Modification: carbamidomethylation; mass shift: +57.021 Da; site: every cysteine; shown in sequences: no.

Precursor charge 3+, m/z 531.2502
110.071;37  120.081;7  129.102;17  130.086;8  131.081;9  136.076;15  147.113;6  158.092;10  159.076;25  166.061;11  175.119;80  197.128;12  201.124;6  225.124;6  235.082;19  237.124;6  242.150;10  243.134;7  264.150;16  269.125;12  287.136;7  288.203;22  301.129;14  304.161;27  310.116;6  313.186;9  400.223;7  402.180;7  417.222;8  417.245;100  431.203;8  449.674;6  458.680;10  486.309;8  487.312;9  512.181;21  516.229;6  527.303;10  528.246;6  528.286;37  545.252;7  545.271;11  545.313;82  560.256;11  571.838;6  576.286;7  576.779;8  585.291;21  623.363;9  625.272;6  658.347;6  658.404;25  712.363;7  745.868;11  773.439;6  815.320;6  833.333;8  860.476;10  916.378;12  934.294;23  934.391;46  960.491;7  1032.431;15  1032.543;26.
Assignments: 175.119 y1 +R | 304.161 y2 +E | 417.245 y3 +L | 159.076 b2 +TG | 158.092 y1-NH3 | 287.136 y2-NH3 | 400.223 y3-NH3 | 264.150 y4-H2O++ | 458.680 b9-H2O++ | 131.081 a2 | 225.124 internal LE-H2O | 242.150 internal LQ | 243.134 internal LE | 301.129 internal YH | 310.116 internal HGD | 402.180 internal TYH | 110.071 Imm-H | 136.076 Imm-Y
Peptide candidates:
#1 TGTYHGDSDLQLER: 99%
Molecular formula: C66H102N20O26
Bond coverage: 4 of 13
Observed mass: 1590.729 Da
Order not fixed by the main ion series: T1-G2, T3-Q11

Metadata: Derived from Homo sapiens. The sample: clinical group: histologically normal; time: adult; material: frontal cortex; extract: basic reversed-phase peptide fractionation; method: basic reversed-phase fractionation, LTQ Orbitrap Elite; fraction: 14. Fragmentation mode: HCD.